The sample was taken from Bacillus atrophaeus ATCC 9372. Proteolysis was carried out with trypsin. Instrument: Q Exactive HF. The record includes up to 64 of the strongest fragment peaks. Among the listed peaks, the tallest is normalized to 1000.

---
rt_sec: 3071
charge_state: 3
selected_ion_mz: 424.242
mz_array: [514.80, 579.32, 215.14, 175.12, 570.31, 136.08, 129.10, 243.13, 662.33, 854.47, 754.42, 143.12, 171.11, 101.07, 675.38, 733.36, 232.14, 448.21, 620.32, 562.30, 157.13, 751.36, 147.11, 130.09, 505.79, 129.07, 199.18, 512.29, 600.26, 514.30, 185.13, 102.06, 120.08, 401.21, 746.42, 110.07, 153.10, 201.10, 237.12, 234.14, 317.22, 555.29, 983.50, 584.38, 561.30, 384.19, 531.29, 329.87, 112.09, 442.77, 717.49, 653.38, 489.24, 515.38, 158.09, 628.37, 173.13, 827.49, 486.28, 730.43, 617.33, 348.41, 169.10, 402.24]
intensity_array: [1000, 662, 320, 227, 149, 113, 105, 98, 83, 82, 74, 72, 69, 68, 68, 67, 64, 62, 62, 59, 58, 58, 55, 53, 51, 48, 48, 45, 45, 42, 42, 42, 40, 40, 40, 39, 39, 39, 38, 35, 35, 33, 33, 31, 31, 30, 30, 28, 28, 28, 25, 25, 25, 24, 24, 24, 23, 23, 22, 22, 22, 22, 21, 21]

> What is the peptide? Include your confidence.
1. LEGSLTRLPER	0.99

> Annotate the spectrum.
514.80 [y9 2+]; 579.32 [y10 2+]; 215.14 [a2]; 175.12 [y1]; 570.31 [y10-H2O 2+]; 243.13 [b2]; 754.42 [y6-NH3]; 505.79 [y9-H2O 2+]; 514.30 [y4]; 102.06 [immonium E]; 401.21 [y3]; 384.19 [y3-NH3]; 112.09 [immonium R-NH3]; 442.77 [y7 2+]; 653.38 [y5-NH3]; 158.09 [y1-NH3]; 486.28 [y8 2+]

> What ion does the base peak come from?
That's y9 2+ at m/z 514.80, in other words the last 9 residues (GSLTRLPER), charge 2+.